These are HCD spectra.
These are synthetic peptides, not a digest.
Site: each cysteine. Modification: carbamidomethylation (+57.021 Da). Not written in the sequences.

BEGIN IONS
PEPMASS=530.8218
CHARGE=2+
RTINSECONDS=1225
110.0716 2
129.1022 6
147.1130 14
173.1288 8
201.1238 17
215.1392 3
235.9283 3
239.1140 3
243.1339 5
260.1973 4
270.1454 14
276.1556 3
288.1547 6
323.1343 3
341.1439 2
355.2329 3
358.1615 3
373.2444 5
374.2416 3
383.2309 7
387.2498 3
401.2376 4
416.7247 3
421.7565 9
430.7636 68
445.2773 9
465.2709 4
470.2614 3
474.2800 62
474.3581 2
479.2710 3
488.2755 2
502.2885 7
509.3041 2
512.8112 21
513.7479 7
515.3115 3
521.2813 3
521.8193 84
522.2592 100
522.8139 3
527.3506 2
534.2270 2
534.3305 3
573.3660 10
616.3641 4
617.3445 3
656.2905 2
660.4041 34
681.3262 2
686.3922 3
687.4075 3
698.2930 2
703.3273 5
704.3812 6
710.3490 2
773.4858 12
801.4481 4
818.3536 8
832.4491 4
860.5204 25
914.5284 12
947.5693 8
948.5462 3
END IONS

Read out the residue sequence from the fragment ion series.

The precursor has m/z 530.8218 and charge 2+, which gives a neutral mass of 1059.629 Da.

For the y series, read from the C-terminus and start from water plus a proton (19.018):
y1 147.1130: +128.0952 = K
y2 260.1973: +113.0843 = L/I
y3 374.2416: +114.0443 = N
y4 445.2773: +71.0357 = A
y5 573.3660: +128.0887 = K
y6 660.4041: +87.0381 = S
y7 773.4858: +113.0817 = L/I
y8 860.5204: +87.0346 = S
y9 947.5693: +87.0489 = S
What is left from the last y ion to MH+: 113.07 = L/I

The b-ion series, read from the N-terminus, with a start of 1.007 (one proton):
b2 201.1238: +200.1165 = possibly L/I + S, or T + V
b3 288.1547: +87.0309 = S
b4 401.2376: +113.0829 = L/I
b5 488.2755: +87.0379 = S
b6 616.3641: +128.0886 = K
b7 687.4075: +71.0434 = A
b8 801.4481: +114.0406 = N
b9 914.5284: +113.0803 = L/I
Remainder from the last b ion to MH+ minus water: 128.10 = K

For the matched peptide, LSSLSKANLK, the calculated mass is 1059.629 Da. The mass differences alone cannot distinguish L from I.

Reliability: high, 99%
Peak labels: 129.1022 (y1-H2O); 147.1130 (y1); 173.1288 (a2); 201.1238 (b2); 260.1973 (y2); 270.1454 (b3-H2O); 288.1547 (b3); 373.2444 (a4); 374.2416 (y3); 383.2309 (b4-H2O); 387.2498 (y7++); 401.2376 (b4); 421.7565 (y8-H2O++); 430.7636 (y8++); 445.2773 (y4); 465.2709 (y9-H2O++); 470.2614 (b5-H2O); 474.2800 (y9++); 488.2755 (b5); 521.8193 (precursor-H2O++); 573.3660 (y5); 616.3641 (b6); 660.4041 (y6); 687.4075 (b7); 773.4858 (y7); 801.4481 (b8); 860.5204 (y8); 914.5284 (b9); 947.5693 (y9)